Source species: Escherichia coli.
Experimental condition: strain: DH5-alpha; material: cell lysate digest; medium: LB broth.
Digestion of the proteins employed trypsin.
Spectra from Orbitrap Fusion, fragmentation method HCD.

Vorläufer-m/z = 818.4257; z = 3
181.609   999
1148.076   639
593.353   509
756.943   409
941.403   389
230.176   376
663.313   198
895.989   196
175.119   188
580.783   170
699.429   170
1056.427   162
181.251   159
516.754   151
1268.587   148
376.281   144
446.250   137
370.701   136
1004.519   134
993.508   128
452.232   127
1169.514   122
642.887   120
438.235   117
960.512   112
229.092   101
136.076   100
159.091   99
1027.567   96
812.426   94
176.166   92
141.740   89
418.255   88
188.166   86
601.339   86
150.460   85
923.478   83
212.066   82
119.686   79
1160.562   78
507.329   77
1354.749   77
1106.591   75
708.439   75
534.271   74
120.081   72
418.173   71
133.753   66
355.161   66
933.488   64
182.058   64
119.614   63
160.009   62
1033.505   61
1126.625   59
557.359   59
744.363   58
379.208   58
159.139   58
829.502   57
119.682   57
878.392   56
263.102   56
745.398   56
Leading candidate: [TMT6plex]-SEPIK[TMT6plex]GDVLN[Deamidated]YDEVMER
Est. probability: 0.99
Other candidates: none in contention
PTMs: a TMT 6/10/11-plex tag on the N-terminus, a TMT 6/10/11-plex tag on K5 and deamidation on N10 | Chemical formula: C101[13C]8H175N23[15N]2O36S | Monoisotopic mass: 2452.2561 Da | Explained intensity: 39% | Bond coverage: 9 of 16 | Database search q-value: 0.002 | Source protein: Formate acetyltransferase 1 (pflB, P09373) | Residues: 463-479 | Protein's organism: Escherichia coli | Precursor neutral mass: 2452.255 Da | Order not fixed by the main ion series: S1-E2, P3-K5, G6-D7, Y11-D12, V14-E16
What each peak is:
mz,ion
175.119,y1 +R
534.271,y4 +VME
663.313,y5 +E
941.403,y7 +YD
1056.427,y8 +N[Deamidated]
1169.514,y9 +L
1268.587,y10 +V
1004.519,y15++
446.250,b2 +[TMT6plex]-SE
507.329,b5++ +PIK[TMT6plex]
593.353,b7++ +GD
642.887,b8++ +V
699.429,b9++ +L
756.943,b10++ +N[Deamidated]
895.989,b12++ +YD
960.512,b13++ +E
418.173,y3-NH3
418.255,a2
812.426,parent-H2O+++
136.076,imm(Y)